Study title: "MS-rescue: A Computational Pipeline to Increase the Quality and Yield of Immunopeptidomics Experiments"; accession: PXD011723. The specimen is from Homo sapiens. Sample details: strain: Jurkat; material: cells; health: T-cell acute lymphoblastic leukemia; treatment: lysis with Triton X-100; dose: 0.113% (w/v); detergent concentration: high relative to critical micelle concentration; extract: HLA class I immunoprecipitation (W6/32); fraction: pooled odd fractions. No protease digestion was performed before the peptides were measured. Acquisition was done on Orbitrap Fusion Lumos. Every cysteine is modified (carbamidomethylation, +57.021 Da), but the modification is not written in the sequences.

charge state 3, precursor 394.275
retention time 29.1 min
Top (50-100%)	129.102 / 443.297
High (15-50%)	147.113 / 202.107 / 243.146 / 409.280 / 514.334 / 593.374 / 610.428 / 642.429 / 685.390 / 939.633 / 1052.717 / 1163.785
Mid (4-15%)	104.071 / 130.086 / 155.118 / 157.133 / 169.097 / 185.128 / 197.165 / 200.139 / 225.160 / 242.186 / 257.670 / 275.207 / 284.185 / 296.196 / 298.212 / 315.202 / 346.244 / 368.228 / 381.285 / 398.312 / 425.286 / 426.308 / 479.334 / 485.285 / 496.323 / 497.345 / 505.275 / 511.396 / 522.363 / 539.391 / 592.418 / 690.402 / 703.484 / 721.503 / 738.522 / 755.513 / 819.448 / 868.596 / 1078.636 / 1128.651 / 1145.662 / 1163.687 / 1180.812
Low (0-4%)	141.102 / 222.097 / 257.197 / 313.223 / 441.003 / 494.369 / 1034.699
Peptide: KLALLKAPAKK (99%)
Chemical formula: C56H105N15O12
Theoretical neutral mass: 1179.8067 Da
Intensity explained: 67%
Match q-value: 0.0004
Organism: Homo sapiens
Neutral mass: 1179.803 Da
Order taken from the database: none
Peak labels: y1-H2O (129.10) | y4 (443.30) | y5 (514.33) | y6 (642.43) | y10 (1052.72) | y9 (939.63) | b4-NH3 (409.28) | y1 (147.11) | b5 (539.39) | b4 (426.31) | y2 (275.21) | int(LAL) (298.21) | y8 (868.60) | y4-H2O (425.29) | b3-NH3 (296.20) | int(LA) (185.13) | y7 (755.51) | y1-NH3 (130.09) | b7-NH3 (721.50) | prec (1180.81) | a5 (511.40) | y3 (346.24) | b2 (242.19) | int(KAPA) (368.23) | int(KA) (200.14) | int(LA-CO) (157.13) | int(AP) (169.10) | b5-NH3 (522.36) | b2-NH3 (225.16) | b7 (738.52) | a4 (398.31) | y5++ (257.67) | int(AP-CO) (141.10) | y2-H2O (257.20) | b10 (1034.70) | b3 (313.22)